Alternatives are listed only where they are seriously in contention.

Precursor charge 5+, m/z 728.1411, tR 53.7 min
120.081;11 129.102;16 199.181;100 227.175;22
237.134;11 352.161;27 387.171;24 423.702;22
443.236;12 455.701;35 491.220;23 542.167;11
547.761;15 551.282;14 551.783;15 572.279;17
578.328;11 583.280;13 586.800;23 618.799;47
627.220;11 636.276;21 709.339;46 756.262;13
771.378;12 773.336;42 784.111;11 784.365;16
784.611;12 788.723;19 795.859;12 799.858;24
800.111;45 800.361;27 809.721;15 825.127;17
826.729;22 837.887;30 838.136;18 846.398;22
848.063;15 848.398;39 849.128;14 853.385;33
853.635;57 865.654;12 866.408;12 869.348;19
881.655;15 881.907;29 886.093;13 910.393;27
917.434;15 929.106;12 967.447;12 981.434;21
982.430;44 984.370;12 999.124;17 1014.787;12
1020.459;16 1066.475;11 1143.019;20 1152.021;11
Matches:
1. LIDVHC(cam)DEIDDEQSRFVETVAALAHHEGM(ox)GAR	90%
Monoisotopic mass: 3635.6733 Da; Backbone bonds with an ion: 14 of 31; Protein match: Cytosine deaminase (codA, P25524); Location: 211-242; Organism: Escherichia coli; Order not shown by the fragments: D3-H5, C6-D7, E12-V20, E27-R32
Annotation: 636.276 y6 | 773.336 y7 | 387.171 y7²⁺ | 910.393 y8 | 455.701 y8²⁺ | 981.434 y9 | 491.220 y9²⁺ | 547.761 y10²⁺ | 583.280 y11²⁺ | 618.799 y12²⁺ | 771.378 y21³⁺ | 809.721 y22³⁺ | 848.063 y23³⁺ | 1020.459 y27³⁺ | 227.175 b2 | 578.328 b5 | 853.385 b7 | 982.430 b8 | 848.398 b22³⁺ | 886.093 b23³⁺ | 443.236 y5-CH4SO | 572.279 y6-CH4SO | 709.339 y7-CH4SO | 846.398 y8-CH4SO | 423.702 y8-CH4SO²⁺ | 917.434 y9-CH4SO | 551.282 y11-CH4SO²⁺ | 586.800 y12-CH4SO²⁺ | 199.181 a2 | 237.134 int(VH) | 352.161 int(DVH) | 542.167 int(HC(cam)DE) | 120.081 F immonium | 551.783 y11-CH4SO²⁺ M+1

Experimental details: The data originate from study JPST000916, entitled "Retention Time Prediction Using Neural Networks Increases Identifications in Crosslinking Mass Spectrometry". The sample was obtained from Escherichia coli. Sample details: material: Fanconi anaemia monoubiquitin ligase complex; extract: SCX fractionation; fraction: SCX 25 to 28. The protease used was trypsin. The data come from Q Exactive.